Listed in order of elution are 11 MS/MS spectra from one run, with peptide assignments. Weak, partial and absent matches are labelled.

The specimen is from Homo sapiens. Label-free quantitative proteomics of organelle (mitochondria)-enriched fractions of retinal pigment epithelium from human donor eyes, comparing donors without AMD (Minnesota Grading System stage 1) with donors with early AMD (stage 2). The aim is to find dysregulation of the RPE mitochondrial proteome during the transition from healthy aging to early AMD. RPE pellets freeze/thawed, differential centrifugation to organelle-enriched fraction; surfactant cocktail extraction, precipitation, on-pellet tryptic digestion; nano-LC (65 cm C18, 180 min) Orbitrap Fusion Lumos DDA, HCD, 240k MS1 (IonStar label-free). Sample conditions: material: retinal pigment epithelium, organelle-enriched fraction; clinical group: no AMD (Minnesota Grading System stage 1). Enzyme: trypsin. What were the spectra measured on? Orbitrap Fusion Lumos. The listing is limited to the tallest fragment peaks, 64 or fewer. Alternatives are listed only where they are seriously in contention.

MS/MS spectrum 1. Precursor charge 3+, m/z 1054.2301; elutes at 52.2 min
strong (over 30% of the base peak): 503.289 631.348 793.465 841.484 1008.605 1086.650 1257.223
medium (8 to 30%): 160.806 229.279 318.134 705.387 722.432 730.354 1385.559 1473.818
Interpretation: TSEITDPAQVSKPTQGSAFKPPVPPRPQAK at M+1
Conf.: 60%
Other candidates: something else, probability 40%
Peak annotations: 1086.650 -> y_10, 793.465 -> y_7, 1257.223 -> y_24²⁺, 318.134 -> b_3

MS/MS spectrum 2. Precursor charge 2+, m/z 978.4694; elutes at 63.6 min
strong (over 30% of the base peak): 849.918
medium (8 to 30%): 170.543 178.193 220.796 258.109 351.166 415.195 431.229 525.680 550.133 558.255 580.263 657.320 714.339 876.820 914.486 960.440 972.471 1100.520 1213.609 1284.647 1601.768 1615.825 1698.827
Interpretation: EQPPGYAIDTVQVN[Ammonia-loss]GQEK
Conf.: 25%
Other candidates: EQPPGYAIDTVQVNGQ[Ammonia-loss]EK, probability 10%; something else, probability 65%
Peak annotations for the first candidate: 849.918 -> y_16²⁺, 1100.520 -> y_10, 1213.609 -> y_11, 558.255 -> y_5, 1698.827 -> y_16, 1284.647 -> y_12, 657.320 -> y_6, 1601.768 -> y_15, 415.195 -> internal-PPGY, 258.109 -> b_2

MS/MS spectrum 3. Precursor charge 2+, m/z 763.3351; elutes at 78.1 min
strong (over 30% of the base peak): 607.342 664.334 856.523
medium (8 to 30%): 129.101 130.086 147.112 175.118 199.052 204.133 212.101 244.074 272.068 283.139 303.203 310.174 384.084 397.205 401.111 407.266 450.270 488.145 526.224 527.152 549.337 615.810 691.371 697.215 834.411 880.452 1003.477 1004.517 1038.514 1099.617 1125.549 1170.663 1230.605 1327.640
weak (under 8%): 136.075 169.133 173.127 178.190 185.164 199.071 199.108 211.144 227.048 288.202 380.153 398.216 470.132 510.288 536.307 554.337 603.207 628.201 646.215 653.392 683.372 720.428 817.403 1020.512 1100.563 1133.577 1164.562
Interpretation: C[Carbamidomethyl]Q[Ammonia-loss]ESGTC[Carbamidomethyl]IPLSYK
Conf.: 75%
Other candidates: something else, probability 25%
Peak annotations: 607.342 -> y_5, 272.068 -> b_2, 129.101 -> y_1-H2O, 401.111 -> b_3, 147.112 -> y_1, 397.205 -> y_3, 1038.514 -> y_9, 310.174 -> y_2, 1125.549 -> y_10, 880.452 -> y_7, 527.152 -> b_5-H2O, 244.074 -> a_2, 130.086 -> y_1-NH3, 488.145 -> b_4, 384.084 -> b_3-NH3, 720.428 -> y_6, 628.201 -> b_6-H2O, 136.075 -> Y immonium, 1020.512 -> y_9-H2O, 510.288 -> y_4, 646.215 -> b_6, 470.132 -> b_4-H2O

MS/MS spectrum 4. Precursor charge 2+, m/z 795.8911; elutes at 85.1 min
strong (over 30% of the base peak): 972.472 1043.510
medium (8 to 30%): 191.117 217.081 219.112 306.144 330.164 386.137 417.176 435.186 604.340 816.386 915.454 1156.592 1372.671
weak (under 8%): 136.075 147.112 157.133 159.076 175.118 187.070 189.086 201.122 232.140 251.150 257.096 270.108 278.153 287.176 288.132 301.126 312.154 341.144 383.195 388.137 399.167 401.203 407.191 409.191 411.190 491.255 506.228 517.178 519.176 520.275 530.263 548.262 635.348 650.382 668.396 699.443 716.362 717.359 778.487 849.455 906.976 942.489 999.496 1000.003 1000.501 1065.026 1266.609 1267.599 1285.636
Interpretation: FASEIAGVD[Dehydrated]DLGTTGR
Conf.: 45%
Other candidates: FASEIAGVDD[Dehydrated]LGTTGR, probability 45%
Peak annotations for the first candidate: 1043.510 -> y_11, 972.472 -> y_10, 1156.592 -> y_12, 816.386 -> y_8, 219.112 -> b_2, 417.176 -> b_4-H2O, 915.454 -> y_9, 217.081 -> internal-SE, 191.117 -> a_2, 604.340 -> y_6, 1372.671 -> y_14, 306.144 -> b_3, 435.186 -> b_4, 330.164 -> internal-SEI, 288.132 -> b_3-H2O, 175.118 -> y_1, 1285.636 -> y_13, 401.203 -> internal-ASEI, 312.154 -> internal-SEI-H2O, 407.191 -> a_4, 530.263 -> b_5-H2O, 491.255 -> y_5, 232.140 -> y_2, 159.076 -> internal-AS, 189.086 -> internal-SE-CO

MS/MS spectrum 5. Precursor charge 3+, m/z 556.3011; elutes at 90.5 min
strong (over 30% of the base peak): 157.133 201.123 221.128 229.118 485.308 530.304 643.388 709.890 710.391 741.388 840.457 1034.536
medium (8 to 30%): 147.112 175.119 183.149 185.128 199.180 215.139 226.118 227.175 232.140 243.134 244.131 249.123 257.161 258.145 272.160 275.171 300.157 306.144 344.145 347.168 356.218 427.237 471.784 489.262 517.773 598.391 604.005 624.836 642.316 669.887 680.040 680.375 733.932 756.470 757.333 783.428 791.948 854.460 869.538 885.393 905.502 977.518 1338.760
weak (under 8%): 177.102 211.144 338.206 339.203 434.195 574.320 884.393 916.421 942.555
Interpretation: TFGLTLGHVVD[Dehydrated]EIQR
Conf.: 75%
Other candidates: TFGLTLGHVVDE[Dehydrated]IQR, probability 10%; something else, probability 15%
Peak annotations for the first candidate: 221.128 -> a_2, 710.391 -> y_13²⁺ isotope, 709.890 -> y_13²⁺, 741.388 -> y_6, 840.457 -> y_7, 1034.536 -> y_9, 489.262 -> y_8²⁺, 977.518 -> y_8, 642.316 -> y_5, 624.836 -> y_11²⁺, 249.123 -> b_2, 517.773 -> y_9²⁺, 175.119 -> y_1, 306.144 -> b_3, 272.160 -> internal-GLT, 783.428 -> y_14²⁺

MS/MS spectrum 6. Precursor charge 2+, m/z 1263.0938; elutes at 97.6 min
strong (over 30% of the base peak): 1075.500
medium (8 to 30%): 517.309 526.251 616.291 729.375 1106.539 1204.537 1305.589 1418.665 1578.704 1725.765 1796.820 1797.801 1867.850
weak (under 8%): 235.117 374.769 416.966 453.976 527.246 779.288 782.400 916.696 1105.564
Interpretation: LASGETVAAFC[Carbamidomethyl]LTEPSSGS[Formyl]DAASIR
Conf.: 10%
Other candidates: LASGETVAAFC[Carbamidomethyl]LTEPS[Formyl]SGSDAASIR, probability 10%; LASGETVAAFC[Carbamidomethyl]LTEPSS[Formyl]GSDAASIR, probability 10%; something else, probability 70%
Peak annotations for the first candidate: 1075.500 -> y_11, 1305.589 -> y_13, 1867.850 -> y_18, 1578.704 -> y_15, 1725.765 -> y_16, 1796.820 -> y_17, 517.309 -> y_5, 1418.665 -> y_14, 1204.537 -> y_12, 729.375 -> b_8, 782.400 -> b_9-H2O

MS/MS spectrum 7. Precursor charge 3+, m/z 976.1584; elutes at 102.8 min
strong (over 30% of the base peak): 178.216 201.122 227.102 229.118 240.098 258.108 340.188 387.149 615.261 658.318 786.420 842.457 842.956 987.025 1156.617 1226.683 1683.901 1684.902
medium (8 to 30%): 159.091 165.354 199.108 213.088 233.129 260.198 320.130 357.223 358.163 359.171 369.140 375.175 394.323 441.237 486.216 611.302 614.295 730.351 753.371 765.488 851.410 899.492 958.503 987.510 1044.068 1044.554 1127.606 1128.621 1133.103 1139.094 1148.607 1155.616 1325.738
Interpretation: VEEQEPELTSTPNFVVEVIKND[Dehydrated]DGKK
Conf.: 20%
Other candidates: VEEQEPELTSTPNFVVEVIKNDD[Dehydrated]GKK, probability 20%; something else, probability 60%
Peak annotations for the first candidate: 1684.902 -> y_15 isotope, 1683.901 -> y_15, 1156.617 -> y_21²⁺, 842.956 -> y_15²⁺ isotope, 229.118 -> b_2, 842.457 -> y_15²⁺, 201.122 -> a_2, 615.261 -> b_5, 1226.683 -> y_11, 387.149 -> internal-EEQ, 786.420 -> y_7, 658.318 -> y_6, 340.188 -> internal-PEL, 987.025 -> y_18²⁺, 486.216 -> b_4, 369.140 -> internal-EEQ-H2O, 1325.738 -> y_12, 1127.606 -> y_10, 359.171 -> internal-PNF, 899.492 -> y_8, 441.237 -> y_8-H2O²⁺, 358.163 -> b_3

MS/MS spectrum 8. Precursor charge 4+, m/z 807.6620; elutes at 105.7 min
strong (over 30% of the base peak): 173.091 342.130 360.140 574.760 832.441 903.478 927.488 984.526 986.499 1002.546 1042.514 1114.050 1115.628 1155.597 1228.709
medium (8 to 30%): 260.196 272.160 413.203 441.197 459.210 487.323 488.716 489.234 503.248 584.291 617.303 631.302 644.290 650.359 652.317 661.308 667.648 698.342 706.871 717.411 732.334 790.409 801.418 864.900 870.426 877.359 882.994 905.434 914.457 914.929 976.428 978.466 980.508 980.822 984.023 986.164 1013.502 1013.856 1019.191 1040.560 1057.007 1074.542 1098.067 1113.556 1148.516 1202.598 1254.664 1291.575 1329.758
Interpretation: TAVID[Dehydrated]HHNYDISDLGQHTLIVADTENLLK
Conf.: 70%
Other candidates: TAVIDHHNYD[Dehydrated]ISDLGQHTLIVADTENLLK, probability 10%; something else, probability 20%
Peak annotations for the first candidate: 173.091 -> b_2, 1002.546 -> y_9, 903.478 -> y_8, 574.760 -> b_10²⁺, 1115.628 -> y_10, 832.441 -> y_7, 1228.709 -> y_11, 986.499 -> y_26³⁺ isotope, 984.526 -> y_9-H2O, 717.411 -> y_6, 732.334 -> b_13²⁺, 1329.758 -> y_12, 1019.191 -> y_27³⁺, 272.160 -> b_3, 1148.516 -> b_10, 984.023 -> y_18²⁺, 260.196 -> y_2, 1040.560 -> y_19²⁺, 1057.007 -> b_19²⁺, 882.994 -> y_16²⁺, 986.164 -> y_26³⁺, 487.323 -> y_4, 631.302 -> b_11²⁺, 1113.556 -> b_20²⁺, 1098.067 -> y_20²⁺, 870.426 -> b_8

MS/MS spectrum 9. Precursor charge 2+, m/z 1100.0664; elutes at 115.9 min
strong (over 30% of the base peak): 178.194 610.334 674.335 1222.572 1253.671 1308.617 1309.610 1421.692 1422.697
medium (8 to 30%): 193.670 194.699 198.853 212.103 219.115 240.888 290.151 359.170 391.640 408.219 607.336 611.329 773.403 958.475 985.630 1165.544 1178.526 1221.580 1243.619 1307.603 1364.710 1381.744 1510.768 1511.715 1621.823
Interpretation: ASAFALQEQPVVNAVID[Dehydrated]DTTK
Conf.: 15%
Other candidates: ASAFALQEQPVVNAVIDD[Dehydrated]TTK, probability 15%; ASAFALQEQPVVNAVIDDT[Dehydrated]TK, probability 5%; ASAFALQEQPVVNAVIDDTT[Dehydrated]K, probability 5%; something else, probability 60%
Peak annotations for the first candidate: 1253.671 -> y_12, 674.335 -> y_6, 773.403 -> y_7, 1364.710 -> y_13-NH3, 212.103 -> b_3-H2O, 958.475 -> y_9, 1510.768 -> y_14, 359.170 -> b_4-H2O, 290.151 -> internal-AFA

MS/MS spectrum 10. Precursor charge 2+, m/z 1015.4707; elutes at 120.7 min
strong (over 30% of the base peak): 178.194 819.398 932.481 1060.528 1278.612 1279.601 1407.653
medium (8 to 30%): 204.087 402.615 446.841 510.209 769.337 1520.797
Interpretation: MSQYLESMQIGD[Dehydrated]TIEFR
Conf.: 25%
Other candidates: MSQYLESMQIGDT[Dehydrated]IEFR, probability 10%; something else, probability 65%
Peak annotations for the first candidate: 1407.653 -> y_12, 819.398 -> y_7, 1278.612 -> y_11, 932.481 -> y_8

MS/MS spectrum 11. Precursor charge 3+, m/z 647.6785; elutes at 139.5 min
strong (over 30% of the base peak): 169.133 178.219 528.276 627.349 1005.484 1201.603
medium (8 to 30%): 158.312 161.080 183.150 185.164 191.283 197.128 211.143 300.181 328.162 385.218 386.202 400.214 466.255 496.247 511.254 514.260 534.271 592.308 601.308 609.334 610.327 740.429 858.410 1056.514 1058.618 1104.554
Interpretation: ISVNNVLPVFD[Dehydrated]NLMQQK
Conf.: 40%
Other candidates: something else, probability 60%
Peak annotations: 1201.603 -> y_10, 1005.484 -> y_8, 528.276 -> b_5, 627.349 -> b_6, 169.133 -> internal-PV-CO, 197.128 -> internal-PV, 610.327 -> b_6-NH3, 609.334 -> b_6-H2O, 328.162 -> internal-VNN, 534.271 -> y_4, 858.410 -> y_7, 601.308 -> y_10²⁺, 1104.554 -> y_9, 592.308 -> y_10-H2O²⁺, 740.429 -> b_7, 386.202 -> y_3-NH3, 511.254 -> b_5-NH3, 385.218 -> y_3-H2O, 183.150 -> internal-LP-CO, 211.143 -> internal-LP